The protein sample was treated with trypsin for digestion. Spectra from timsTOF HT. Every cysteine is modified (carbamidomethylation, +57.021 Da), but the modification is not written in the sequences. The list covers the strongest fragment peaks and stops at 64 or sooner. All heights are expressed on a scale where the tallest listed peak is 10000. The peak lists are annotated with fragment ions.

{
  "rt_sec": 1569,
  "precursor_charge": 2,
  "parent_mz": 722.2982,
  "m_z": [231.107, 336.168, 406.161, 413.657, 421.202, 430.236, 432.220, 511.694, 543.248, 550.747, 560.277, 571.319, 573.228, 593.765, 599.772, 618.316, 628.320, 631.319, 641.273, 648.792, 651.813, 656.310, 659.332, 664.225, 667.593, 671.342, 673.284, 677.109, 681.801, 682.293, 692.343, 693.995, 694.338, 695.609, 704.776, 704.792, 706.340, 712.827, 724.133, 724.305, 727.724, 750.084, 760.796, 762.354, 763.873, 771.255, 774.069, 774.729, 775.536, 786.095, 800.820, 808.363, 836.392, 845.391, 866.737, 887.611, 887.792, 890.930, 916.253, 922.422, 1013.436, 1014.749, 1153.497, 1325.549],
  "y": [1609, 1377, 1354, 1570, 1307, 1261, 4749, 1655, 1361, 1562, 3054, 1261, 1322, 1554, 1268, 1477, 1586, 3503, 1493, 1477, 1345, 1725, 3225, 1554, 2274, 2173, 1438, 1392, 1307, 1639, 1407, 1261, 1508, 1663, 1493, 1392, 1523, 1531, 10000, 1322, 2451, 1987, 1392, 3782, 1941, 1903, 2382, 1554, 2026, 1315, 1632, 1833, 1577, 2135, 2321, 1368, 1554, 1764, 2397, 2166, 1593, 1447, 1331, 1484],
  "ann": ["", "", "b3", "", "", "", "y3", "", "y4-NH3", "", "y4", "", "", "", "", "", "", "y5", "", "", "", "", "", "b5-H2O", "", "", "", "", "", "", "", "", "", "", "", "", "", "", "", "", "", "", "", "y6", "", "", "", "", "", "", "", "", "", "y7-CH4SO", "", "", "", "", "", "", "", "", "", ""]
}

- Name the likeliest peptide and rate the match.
  EFEEM(+15.99)MAQQER (confidence 0.99)